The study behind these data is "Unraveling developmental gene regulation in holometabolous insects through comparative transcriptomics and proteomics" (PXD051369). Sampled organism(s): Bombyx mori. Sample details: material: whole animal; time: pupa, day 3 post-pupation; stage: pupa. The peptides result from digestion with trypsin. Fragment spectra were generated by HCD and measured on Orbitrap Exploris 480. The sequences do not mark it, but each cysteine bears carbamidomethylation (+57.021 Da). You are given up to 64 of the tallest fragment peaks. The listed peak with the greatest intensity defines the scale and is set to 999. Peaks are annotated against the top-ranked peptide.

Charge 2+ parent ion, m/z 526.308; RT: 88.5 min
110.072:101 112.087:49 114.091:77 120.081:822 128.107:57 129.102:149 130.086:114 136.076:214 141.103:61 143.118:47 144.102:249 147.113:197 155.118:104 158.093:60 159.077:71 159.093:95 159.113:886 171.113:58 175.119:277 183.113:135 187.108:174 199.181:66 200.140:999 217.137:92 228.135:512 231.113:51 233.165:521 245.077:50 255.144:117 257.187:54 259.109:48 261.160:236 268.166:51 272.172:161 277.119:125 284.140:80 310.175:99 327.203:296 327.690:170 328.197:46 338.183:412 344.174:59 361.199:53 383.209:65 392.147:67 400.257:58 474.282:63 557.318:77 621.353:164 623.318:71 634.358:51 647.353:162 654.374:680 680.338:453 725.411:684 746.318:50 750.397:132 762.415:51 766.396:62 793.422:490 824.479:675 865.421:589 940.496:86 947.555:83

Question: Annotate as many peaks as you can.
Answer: 175.119 [y1 +R]; 272.172 [y2 +P]; 557.318 [y4 +WV]; 654.374 [y5 +P]; 327.690 [y5^2]; 725.411 [y6 +A]; 824.479 [y7 +V]; 228.135 [b2 +NL]; 327.203 [b3 +V]; 158.093 [y1-NH3]; 255.144 [y2-NH3]; 310.175 [b3-NH3]; 200.140 [a2]; 268.166 [VAP internal]; 383.209 [PWV internal]; 112.087 [immonium R-NH3]; 159.093 [immonium W]

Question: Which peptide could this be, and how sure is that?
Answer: NLVAPWVPR 99%
Apparently also in the isolation window: LFIGGLDYR, charge 2, m/z 527.29; its peaks: 261.160 [b2]; 338.183 [y2]; 623.318 [y5]; 680.338 [y6]; 793.422 [y7]; 940.496 [y8]